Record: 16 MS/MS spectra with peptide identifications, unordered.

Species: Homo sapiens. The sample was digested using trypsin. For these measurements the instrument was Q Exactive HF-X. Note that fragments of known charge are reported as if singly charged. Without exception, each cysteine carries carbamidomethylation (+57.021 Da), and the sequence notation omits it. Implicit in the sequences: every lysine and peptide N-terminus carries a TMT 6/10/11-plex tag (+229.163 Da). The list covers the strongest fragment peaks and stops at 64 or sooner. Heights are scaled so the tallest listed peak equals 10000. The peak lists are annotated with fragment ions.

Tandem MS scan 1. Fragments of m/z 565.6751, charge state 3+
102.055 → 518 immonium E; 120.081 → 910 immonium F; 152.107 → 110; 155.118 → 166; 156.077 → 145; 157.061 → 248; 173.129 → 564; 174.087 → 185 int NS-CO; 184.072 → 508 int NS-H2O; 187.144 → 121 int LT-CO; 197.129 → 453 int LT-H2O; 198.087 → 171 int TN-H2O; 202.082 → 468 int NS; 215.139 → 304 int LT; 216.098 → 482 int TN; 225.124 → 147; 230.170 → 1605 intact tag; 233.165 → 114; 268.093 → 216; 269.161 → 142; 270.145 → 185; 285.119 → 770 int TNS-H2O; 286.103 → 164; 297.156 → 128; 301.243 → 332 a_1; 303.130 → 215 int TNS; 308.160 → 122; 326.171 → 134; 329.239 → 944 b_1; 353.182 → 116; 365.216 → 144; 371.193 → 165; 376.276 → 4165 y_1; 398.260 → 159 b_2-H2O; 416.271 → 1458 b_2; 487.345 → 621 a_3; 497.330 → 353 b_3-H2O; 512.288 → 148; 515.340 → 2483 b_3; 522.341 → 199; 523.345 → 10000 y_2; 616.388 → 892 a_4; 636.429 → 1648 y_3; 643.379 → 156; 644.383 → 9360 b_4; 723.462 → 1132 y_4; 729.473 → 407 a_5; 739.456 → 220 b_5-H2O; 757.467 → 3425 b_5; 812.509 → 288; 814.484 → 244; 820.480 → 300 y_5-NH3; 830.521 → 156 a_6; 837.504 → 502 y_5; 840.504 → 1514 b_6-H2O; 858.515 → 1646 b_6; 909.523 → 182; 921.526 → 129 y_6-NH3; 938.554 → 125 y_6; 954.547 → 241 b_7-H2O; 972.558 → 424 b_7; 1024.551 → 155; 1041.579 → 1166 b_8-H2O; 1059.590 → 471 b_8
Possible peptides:
* VSVELTNSLFK 99%

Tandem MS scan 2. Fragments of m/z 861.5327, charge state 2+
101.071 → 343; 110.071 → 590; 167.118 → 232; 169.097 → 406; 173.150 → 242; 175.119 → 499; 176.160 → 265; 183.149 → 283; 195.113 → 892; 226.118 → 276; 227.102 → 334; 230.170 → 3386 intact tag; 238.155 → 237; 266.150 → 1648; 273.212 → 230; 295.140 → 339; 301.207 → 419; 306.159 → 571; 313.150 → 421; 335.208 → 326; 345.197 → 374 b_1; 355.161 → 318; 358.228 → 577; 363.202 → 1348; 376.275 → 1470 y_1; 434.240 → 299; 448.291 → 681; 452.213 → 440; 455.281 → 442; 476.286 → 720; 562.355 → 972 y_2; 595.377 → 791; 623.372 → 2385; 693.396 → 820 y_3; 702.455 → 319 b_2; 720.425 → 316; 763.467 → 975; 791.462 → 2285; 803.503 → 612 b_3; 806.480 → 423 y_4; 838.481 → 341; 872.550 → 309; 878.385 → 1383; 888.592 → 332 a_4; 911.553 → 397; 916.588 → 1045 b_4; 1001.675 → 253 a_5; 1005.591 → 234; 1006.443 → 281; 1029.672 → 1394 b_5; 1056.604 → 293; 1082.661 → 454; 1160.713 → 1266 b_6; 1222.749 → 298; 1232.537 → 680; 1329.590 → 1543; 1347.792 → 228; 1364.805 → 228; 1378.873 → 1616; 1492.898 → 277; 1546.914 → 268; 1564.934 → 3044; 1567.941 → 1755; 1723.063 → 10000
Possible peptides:
* DKTIIMWK 99%

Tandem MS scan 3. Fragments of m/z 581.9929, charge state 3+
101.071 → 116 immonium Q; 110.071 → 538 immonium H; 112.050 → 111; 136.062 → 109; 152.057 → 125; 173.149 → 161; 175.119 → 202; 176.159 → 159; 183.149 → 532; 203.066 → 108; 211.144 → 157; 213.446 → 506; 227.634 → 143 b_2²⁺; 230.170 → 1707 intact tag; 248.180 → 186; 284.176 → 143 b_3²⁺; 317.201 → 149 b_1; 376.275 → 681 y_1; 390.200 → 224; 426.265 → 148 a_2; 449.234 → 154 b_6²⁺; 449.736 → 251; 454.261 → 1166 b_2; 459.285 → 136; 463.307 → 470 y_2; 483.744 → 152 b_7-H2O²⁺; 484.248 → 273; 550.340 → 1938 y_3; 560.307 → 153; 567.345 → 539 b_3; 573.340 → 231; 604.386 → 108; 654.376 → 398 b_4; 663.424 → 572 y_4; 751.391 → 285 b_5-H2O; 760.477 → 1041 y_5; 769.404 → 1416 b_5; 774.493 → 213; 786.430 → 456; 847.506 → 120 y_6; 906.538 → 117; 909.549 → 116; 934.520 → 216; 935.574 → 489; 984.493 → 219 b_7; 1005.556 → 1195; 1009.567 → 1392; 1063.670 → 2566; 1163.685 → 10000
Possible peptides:
* SHISDQSPLSSK 99%

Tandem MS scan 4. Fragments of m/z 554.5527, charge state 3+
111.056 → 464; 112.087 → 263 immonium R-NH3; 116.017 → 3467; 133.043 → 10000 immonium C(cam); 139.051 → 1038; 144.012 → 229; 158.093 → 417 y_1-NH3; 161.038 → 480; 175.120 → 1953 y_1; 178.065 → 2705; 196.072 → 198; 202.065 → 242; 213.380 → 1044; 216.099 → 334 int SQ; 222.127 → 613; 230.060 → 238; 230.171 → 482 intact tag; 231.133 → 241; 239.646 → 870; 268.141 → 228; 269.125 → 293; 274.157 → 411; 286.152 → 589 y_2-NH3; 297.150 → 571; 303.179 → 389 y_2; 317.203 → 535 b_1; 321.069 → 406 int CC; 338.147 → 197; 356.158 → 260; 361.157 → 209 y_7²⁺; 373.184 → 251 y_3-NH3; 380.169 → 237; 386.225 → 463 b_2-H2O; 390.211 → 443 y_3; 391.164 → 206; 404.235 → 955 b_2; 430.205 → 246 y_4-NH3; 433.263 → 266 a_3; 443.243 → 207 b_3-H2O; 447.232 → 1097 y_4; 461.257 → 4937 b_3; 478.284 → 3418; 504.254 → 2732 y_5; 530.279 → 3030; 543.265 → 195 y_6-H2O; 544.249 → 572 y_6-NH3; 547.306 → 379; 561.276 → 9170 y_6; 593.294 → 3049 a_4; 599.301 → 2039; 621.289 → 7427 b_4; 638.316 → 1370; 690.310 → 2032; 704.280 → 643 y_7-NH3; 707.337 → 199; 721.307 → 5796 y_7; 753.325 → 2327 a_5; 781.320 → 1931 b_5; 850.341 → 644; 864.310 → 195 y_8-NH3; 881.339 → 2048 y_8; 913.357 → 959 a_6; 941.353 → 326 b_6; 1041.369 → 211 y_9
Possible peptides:
* SSGCCCCGGGSQR 99%

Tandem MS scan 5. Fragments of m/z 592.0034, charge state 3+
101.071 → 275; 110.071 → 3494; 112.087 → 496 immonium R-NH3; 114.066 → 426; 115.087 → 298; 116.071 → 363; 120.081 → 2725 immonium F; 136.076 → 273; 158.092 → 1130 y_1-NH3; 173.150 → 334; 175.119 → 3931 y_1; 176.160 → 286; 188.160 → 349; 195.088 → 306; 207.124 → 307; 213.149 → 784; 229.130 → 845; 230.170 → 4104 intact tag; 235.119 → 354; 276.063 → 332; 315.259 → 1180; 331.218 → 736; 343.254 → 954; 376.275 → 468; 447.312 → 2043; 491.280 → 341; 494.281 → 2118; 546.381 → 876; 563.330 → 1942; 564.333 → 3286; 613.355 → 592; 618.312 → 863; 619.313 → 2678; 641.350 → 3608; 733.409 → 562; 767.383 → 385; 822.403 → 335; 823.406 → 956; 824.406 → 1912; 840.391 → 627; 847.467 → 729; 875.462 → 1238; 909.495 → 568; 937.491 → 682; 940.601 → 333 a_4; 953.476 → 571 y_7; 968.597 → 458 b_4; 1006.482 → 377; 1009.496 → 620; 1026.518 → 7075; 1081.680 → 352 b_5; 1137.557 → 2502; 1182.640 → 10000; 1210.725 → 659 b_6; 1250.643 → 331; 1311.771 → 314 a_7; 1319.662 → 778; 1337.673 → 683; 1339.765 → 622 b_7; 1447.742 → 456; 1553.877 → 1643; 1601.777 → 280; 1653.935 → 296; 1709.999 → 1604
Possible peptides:
* SKFFIEEM(+15.99)IR 90%

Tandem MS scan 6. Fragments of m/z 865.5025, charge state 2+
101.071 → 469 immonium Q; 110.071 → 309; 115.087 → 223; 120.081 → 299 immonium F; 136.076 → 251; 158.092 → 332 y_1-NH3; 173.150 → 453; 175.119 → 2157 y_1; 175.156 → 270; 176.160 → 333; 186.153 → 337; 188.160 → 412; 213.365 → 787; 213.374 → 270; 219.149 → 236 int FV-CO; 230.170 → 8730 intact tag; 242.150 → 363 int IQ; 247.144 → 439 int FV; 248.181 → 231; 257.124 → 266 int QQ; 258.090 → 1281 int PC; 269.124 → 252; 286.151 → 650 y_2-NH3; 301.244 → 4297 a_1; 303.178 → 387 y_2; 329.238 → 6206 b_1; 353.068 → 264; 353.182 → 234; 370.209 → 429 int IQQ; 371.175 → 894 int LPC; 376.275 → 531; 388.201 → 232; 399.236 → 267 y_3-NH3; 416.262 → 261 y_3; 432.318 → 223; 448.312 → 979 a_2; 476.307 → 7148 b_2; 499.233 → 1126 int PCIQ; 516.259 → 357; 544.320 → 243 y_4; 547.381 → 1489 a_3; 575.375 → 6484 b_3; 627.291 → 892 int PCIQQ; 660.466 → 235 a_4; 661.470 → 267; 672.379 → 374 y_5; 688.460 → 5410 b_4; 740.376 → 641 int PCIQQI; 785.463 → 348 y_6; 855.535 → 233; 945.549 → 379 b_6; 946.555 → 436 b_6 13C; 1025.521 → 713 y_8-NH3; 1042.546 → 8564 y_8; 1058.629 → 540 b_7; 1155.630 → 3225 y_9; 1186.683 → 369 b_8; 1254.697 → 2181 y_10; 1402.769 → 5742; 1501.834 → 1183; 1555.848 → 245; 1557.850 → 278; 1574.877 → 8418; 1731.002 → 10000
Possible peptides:
* VFVLPCIQQIQR 99%

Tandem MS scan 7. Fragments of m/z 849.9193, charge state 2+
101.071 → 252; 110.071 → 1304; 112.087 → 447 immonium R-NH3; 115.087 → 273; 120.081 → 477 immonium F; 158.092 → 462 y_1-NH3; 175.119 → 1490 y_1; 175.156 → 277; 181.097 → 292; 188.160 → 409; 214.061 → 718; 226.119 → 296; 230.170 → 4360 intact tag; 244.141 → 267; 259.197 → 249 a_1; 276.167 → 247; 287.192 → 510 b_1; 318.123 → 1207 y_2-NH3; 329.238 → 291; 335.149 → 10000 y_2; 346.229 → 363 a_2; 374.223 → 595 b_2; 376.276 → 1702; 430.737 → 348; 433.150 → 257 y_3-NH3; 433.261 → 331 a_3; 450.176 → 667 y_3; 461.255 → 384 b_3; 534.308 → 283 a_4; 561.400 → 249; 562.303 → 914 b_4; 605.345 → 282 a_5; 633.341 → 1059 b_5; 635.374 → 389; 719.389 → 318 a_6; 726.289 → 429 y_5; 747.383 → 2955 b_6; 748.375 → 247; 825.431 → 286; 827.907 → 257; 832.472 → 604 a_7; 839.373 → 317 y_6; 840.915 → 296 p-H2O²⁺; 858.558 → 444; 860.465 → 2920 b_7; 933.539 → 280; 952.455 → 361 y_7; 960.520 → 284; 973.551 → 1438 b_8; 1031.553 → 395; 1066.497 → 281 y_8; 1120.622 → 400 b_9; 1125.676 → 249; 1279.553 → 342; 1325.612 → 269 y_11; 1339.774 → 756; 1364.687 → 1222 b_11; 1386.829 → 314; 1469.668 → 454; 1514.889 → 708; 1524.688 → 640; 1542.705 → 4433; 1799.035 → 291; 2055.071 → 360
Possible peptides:
* GSSTANLIFEDCR 99%

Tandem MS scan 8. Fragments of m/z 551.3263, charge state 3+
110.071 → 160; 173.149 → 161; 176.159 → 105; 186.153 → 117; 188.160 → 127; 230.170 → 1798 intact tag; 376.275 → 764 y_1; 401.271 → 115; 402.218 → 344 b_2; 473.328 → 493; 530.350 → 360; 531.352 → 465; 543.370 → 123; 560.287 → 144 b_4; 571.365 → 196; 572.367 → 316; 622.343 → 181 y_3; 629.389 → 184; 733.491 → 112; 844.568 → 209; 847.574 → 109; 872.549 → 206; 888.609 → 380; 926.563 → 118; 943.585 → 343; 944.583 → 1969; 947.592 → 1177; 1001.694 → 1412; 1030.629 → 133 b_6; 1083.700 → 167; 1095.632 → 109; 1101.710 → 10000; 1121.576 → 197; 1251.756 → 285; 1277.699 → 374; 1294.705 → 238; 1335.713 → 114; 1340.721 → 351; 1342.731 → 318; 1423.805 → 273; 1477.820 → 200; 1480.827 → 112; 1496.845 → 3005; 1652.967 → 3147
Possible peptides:
* GDASLKMDK 90%

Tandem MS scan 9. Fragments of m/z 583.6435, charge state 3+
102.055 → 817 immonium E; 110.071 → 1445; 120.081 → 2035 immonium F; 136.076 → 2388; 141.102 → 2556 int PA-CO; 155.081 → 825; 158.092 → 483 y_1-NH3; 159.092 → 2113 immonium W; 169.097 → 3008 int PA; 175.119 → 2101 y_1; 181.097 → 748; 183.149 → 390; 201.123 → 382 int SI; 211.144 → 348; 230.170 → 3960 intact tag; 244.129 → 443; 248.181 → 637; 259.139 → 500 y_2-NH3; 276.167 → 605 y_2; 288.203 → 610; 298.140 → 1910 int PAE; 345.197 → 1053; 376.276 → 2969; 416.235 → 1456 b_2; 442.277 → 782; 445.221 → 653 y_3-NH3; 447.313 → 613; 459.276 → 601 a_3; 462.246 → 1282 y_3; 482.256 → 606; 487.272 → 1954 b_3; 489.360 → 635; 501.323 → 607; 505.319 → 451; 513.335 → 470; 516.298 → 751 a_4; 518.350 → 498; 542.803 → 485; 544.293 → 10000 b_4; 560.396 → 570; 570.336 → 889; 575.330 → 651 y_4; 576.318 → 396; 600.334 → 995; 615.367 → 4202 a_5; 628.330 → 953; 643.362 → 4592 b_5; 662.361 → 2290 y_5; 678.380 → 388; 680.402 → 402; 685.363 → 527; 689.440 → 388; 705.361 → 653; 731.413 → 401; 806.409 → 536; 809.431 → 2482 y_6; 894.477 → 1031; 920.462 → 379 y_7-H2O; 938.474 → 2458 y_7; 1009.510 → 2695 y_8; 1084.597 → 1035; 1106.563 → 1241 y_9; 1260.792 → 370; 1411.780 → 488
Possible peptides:
* GEAGVPAEFSIWTR 99%

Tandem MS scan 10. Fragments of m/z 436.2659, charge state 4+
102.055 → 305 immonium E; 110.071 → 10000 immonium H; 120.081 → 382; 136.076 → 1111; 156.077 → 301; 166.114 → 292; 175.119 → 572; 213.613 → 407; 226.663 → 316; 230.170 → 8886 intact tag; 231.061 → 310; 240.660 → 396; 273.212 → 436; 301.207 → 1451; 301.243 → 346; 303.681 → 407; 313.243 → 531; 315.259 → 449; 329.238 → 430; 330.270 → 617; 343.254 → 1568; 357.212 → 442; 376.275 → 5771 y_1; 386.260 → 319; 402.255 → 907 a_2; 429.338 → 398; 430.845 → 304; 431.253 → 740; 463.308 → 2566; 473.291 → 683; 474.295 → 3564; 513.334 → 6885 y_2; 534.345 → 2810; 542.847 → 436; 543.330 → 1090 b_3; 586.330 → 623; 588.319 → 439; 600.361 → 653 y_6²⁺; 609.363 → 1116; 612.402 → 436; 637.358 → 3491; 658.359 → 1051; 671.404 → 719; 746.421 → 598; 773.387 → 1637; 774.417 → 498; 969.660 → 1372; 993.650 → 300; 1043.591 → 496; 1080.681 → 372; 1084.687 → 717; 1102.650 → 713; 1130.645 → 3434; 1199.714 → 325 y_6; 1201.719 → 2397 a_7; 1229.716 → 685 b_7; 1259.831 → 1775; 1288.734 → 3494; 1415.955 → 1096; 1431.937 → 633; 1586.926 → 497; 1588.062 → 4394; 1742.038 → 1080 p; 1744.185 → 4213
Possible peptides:
* EALAEKEHK 85%

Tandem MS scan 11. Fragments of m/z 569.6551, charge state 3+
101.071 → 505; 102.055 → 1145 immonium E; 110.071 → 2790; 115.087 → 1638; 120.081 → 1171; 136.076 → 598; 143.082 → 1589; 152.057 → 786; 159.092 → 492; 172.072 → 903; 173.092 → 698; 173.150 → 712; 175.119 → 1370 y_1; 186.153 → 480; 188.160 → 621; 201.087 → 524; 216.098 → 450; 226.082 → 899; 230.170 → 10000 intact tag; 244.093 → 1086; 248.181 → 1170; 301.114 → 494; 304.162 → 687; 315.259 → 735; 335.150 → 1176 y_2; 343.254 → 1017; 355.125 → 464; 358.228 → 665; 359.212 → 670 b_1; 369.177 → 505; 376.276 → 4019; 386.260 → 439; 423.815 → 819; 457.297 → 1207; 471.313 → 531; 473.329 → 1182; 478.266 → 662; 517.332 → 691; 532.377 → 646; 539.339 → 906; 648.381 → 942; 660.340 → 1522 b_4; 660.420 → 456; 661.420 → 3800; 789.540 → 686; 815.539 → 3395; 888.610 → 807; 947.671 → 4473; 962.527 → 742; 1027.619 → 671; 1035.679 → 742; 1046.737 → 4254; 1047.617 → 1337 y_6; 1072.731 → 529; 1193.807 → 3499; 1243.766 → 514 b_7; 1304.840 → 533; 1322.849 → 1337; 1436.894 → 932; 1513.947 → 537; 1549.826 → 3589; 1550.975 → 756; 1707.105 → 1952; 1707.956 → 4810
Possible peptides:
* EVSDLIKECR 90%

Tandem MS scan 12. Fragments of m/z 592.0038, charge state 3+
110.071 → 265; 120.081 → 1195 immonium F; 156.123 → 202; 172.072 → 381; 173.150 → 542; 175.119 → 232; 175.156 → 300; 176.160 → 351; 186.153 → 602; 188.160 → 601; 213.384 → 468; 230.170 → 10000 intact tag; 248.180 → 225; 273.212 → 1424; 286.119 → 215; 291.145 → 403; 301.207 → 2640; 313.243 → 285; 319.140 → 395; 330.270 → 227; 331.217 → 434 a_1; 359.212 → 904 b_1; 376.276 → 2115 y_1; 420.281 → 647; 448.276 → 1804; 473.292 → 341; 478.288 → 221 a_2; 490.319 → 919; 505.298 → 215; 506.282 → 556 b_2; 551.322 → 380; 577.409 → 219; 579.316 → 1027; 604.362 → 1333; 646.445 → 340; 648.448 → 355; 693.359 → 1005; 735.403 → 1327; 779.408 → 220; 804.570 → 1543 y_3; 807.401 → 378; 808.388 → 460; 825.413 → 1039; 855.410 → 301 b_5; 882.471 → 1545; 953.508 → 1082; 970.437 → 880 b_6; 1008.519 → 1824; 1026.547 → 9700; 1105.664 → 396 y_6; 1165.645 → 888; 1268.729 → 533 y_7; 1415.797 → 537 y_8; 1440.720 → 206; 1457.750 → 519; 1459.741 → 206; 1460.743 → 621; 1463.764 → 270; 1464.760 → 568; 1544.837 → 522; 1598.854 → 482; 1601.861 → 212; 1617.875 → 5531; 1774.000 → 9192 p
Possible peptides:
* EFYGEDAKK 90%

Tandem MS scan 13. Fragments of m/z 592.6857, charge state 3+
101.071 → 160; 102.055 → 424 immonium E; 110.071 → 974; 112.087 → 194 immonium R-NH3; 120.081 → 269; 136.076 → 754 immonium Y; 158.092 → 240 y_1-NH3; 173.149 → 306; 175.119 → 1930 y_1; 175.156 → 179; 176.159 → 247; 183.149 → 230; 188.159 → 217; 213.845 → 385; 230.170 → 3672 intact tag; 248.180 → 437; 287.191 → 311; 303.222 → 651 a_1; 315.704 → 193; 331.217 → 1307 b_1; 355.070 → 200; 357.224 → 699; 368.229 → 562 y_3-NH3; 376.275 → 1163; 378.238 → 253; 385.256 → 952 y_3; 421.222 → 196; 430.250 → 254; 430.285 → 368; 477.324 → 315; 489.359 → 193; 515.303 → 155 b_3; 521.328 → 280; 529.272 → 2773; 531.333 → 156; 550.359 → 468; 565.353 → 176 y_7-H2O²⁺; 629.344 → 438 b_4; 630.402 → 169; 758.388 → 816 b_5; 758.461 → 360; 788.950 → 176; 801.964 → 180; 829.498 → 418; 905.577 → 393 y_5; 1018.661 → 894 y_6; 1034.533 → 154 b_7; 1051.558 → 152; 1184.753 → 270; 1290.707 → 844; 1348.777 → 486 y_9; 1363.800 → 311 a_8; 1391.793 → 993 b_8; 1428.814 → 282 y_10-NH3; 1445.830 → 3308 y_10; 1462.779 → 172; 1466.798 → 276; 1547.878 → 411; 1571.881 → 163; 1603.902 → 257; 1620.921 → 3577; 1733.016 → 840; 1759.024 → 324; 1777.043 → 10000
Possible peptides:
* TPSNELYKPLR 99%

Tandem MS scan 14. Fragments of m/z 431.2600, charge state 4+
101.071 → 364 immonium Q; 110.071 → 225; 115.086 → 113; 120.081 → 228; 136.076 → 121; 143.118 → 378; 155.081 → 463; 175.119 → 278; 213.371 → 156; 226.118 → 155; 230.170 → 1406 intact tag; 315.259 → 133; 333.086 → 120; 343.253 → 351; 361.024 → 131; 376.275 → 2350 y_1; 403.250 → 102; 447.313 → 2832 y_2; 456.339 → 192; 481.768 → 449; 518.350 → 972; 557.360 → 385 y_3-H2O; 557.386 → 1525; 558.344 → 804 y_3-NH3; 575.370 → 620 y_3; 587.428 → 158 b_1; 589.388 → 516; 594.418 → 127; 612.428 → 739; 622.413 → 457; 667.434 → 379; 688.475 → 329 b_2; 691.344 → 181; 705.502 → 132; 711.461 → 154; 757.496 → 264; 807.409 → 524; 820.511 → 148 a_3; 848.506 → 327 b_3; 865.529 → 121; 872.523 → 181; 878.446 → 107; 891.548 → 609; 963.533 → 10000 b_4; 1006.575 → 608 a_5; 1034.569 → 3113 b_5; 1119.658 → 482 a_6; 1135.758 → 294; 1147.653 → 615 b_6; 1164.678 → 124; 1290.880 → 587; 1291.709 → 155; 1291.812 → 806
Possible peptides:
* KTCDALQAK 99%

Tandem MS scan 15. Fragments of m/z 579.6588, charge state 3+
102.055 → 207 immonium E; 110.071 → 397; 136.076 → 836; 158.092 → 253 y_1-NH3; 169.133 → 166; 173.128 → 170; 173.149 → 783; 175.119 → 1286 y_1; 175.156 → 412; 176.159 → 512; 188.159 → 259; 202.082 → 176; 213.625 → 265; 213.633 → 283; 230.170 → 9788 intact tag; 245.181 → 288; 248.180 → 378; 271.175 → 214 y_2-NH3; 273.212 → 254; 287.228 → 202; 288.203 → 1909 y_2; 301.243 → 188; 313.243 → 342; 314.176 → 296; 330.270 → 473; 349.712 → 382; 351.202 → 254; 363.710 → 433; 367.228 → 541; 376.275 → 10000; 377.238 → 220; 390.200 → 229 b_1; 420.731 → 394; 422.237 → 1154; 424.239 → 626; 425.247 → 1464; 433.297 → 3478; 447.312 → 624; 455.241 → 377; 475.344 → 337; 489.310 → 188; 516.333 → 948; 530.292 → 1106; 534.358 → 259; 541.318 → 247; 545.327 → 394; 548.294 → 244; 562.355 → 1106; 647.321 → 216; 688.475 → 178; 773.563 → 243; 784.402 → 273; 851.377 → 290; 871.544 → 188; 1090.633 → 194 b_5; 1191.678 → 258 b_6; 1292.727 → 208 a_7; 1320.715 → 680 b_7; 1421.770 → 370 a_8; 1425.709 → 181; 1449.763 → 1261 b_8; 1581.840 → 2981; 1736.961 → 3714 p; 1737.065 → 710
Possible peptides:
* CLKETTEEIR 90%

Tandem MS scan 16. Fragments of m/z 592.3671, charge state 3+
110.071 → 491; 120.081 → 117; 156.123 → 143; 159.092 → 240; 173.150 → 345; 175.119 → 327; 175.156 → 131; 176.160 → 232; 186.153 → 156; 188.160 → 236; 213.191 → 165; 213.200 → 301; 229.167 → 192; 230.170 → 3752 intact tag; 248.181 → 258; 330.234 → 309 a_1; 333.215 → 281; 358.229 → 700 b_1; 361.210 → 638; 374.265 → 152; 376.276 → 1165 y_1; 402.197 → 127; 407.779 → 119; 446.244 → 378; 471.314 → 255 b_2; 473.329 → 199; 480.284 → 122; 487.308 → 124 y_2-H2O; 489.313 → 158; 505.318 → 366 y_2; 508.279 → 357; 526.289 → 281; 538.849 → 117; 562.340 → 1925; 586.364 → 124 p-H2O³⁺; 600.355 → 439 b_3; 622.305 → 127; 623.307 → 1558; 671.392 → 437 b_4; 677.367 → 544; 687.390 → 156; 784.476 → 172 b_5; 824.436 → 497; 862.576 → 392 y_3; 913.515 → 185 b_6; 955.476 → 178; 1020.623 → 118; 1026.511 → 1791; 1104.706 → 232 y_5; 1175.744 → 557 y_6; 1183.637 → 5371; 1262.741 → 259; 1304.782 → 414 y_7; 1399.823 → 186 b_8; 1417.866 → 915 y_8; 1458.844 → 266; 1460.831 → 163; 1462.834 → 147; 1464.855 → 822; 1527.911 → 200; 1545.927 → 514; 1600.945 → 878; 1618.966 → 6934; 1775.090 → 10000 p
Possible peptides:
* QLEALEKEK 90%